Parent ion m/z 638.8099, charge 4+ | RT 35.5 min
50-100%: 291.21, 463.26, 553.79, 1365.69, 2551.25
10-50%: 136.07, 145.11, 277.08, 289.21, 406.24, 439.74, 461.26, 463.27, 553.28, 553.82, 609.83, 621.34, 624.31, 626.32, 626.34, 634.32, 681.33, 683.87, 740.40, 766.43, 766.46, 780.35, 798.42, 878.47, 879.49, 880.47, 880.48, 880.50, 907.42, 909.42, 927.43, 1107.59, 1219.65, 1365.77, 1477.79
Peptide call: (itraq4)-DK(itraq4)YANPEIM(ox)IM(ox)ENGYGDK(itraq4), 99%
Calculated monoisotopic mass: 2551.2300 Da | Matched intensity: 37% | Bond coverage: 9 of 17 | Order taken from the database: D1-A4, P6-E7, M9-I10, M11-G14
Annotated peaks: 145.11 tag ion, 291.21 y1, 406.24 y2, 463.26 y3, 553.79 b7^2, 621.34 internal K(itraq4)YAN, 626.32 y4, 634.32 precursor-18^4, 740.40 b10^2, 766.43 b4, 780.35 y6-17, 880.48 b5, 909.42 y7-17, 1219.65 b8

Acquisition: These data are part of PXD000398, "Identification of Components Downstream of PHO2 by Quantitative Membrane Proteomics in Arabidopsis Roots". The sample comes from Arabidopsis thaliana. Experimental condition: material: root; fraction: SCX fraction 48. The digestion used trypsin. These spectra were measured on TripleTOF 5600.